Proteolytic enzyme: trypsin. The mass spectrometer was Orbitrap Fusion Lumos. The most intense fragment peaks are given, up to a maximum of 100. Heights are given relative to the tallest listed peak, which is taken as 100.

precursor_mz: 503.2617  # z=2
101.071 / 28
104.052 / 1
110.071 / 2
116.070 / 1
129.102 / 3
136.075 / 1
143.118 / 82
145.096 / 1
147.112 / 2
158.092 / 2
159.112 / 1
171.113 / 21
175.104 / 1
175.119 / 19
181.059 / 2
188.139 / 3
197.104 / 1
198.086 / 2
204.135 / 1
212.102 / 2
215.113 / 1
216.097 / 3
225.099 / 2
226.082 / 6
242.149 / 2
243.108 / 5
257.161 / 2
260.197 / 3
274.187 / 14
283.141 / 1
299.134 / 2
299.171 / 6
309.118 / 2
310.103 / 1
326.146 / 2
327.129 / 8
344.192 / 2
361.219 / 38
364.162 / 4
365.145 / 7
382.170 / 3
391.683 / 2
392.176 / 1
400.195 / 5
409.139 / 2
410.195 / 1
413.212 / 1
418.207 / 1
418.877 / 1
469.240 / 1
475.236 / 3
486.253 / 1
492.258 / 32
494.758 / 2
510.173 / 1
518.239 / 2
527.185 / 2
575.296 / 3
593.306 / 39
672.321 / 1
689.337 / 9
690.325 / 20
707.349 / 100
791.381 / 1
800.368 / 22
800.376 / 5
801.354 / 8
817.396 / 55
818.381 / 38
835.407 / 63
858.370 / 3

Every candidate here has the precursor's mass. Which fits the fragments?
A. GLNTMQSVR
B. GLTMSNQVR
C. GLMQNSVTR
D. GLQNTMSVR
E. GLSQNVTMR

Candidate D, GLQNTMSVR. Matched b and y ions: 6 for A, 5 for B, 4 for C, 11 for D and 4 for E.

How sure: 0.99
Labelled peaks: 101.071 -> Q immonium, 104.052 -> M immonium, 143.118 -> a2, 158.092 -> y1-NH3, 171.113 -> b2, 175.119 -> y1, 198.086 -> int NT-H2O, 215.113 -> int QN-CO, 216.097 -> int NT, 242.149 -> int LQ, 243.108 -> int QN, 257.161 -> y2-NH3, 274.187 -> y2, 299.171 -> b3, 344.192 -> y3-NH3, 361.219 -> y3, 413.212 -> b4, 418.207 -> y7²⁺, 475.236 -> y4-NH3, 492.258 -> y4, 575.296 -> y5-H2O, 593.306 -> y5, 689.337 -> y6-H2O, 690.325 -> y6-NH3, 707.349 -> y6, 817.396 -> y7-H2O, 818.381 -> y7-NH3, 835.407 -> y7